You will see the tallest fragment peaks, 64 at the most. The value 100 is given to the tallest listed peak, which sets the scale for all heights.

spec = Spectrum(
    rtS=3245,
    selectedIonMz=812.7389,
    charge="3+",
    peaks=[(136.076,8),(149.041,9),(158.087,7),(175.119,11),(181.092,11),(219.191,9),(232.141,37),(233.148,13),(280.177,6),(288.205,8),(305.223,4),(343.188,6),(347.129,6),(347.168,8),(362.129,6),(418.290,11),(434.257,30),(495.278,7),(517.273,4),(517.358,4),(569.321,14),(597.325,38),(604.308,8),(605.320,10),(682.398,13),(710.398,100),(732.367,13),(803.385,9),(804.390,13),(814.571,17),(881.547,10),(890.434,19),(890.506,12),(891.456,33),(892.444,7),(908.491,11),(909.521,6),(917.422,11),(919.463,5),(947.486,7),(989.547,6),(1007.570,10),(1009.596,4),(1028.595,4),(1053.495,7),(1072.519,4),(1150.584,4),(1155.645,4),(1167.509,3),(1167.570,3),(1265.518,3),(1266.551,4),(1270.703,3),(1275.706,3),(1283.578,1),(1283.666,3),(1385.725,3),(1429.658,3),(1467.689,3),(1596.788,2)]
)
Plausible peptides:
#1 [iTRAQ8plex]-EYIPTVFDNYSAQSAVDGR 0.99
Modified residues: an iTRAQ 8-plex tag on the N-terminus
Chemical formula: C101[13C]7H162N27[15N]O36
Monoisotopic mass: 2435.1912 Da
Mass error: +1.5 ppm
Share of listed intensity explained: 59%
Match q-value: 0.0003
Species: Homo sapiens
Stretches of unproven order: P4-T5, F7-N9, A15-V16
Peak annotations:
136.076 → imm(Y)
175.119 → y1
232.141 → y2
233.148 → y2 isotope
347.168 → y3
434.257 → b1
517.273 → y5
569.321 → a2
597.325 → b2
604.308 → y6
682.398 → a3
710.398 → b3
732.367 → y7
803.385 → y8
890.434 → y9
890.506 → b5-18
908.491 → b5
989.547 → b6-18
1007.570 → b6
1053.495 → y10
1265.518 → y12-17
1429.658 → y13

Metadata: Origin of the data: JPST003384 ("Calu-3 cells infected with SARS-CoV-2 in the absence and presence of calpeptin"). The sample is from Homo sapiens. Sample details: strain: Calu-3; material: cells. Peptides were generated by digestion with trypsin. MS instrument: TripleTOF 5600.